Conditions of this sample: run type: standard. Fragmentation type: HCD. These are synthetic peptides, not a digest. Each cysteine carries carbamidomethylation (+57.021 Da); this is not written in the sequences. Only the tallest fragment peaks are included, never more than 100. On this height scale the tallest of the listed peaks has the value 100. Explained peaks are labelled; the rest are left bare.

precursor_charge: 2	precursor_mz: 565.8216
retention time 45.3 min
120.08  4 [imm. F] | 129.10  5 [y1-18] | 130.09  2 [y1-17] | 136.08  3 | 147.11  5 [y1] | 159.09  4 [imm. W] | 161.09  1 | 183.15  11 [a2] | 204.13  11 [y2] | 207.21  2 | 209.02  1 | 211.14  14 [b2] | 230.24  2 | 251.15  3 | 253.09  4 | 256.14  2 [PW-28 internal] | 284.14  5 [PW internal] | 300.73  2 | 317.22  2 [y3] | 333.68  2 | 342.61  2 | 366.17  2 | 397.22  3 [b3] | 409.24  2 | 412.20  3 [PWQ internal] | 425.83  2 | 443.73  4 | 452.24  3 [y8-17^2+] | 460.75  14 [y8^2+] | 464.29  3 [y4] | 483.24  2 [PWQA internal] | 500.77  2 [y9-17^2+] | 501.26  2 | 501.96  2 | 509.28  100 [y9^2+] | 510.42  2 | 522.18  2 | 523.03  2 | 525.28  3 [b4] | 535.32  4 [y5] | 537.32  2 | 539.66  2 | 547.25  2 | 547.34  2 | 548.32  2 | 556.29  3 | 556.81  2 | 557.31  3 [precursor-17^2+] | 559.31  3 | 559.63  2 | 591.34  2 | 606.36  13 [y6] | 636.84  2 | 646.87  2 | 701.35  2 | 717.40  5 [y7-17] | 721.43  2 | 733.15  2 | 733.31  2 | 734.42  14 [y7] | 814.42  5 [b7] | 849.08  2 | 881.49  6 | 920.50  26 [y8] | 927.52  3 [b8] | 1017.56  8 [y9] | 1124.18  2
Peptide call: LPWQAAFIGK 99%
Formula: C56H83N13O12
Precursor neutral mass: 1129.629 Da
Residues whose order the peaks leave open: none